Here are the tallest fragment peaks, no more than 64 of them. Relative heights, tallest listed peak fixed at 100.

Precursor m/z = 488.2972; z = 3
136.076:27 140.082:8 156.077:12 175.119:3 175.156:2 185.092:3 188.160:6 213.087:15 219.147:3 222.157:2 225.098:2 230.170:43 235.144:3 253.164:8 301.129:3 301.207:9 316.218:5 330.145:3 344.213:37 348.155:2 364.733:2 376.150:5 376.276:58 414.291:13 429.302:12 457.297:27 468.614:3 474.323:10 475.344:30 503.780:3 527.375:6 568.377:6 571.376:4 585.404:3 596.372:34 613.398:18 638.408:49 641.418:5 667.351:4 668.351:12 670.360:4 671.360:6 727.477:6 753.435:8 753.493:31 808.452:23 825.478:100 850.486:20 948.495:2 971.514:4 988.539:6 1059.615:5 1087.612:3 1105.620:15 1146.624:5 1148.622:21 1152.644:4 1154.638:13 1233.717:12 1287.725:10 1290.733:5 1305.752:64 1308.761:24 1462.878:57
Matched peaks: y1 +K[TMT6plex] 376.276 | y2 +V 475.344 | y3 +Y 638.408 | y4 +D 753.435 | y5 +P 850.486 | b1 +[TMT6plex]-N 344.213 | b2 +L 457.297 | b3 +R 613.398 | b5 +PD 825.478 | b6 +Y 988.539 | b7 +V 1087.612 | b3-NH3 596.372 | b5-NH3 808.452 | b6-NH3 971.514 | a1 316.218 | a2 429.302 | a3 585.404 | a7 1059.615 | parent 1462.878 | int PD-CO 185.092 | int PD 213.087 | int PDY 376.150 | immonium Y 136.076 | tag ion 230.170
Top candidate: [TMT6plex]-NLRPDYVK[TMT6plex]
Confidence: 0.99
Mods: a TMT 6/10/11-plex tag on the N-terminus and a TMT 6/10/11-plex tag on K8; Molecular formula: C61[13C]8H113N15[15N]2O17; Calculated mass: 1461.8709 Da; Precursor error: -0.8 ppm; Share of listed intensity explained: 62%; Bonds covered: 7 of 7; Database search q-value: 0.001; Precursor neutral mass: 1461.870 Da; Order taken from the database: none

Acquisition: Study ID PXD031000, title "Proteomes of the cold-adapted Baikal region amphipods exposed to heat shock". Sample conditions: organism: Eulimnogammarus cyaneus; material: whole body; mixed conditions: heat shock (24.6 °C, 24 h), control 6 °C before and after exposition, pooled reference. Digestion was done with trypsin. The mass spectrometer was Q Exactive. Where isotope peaks gave a fragment's charge, it was converted to its singly charged m/z.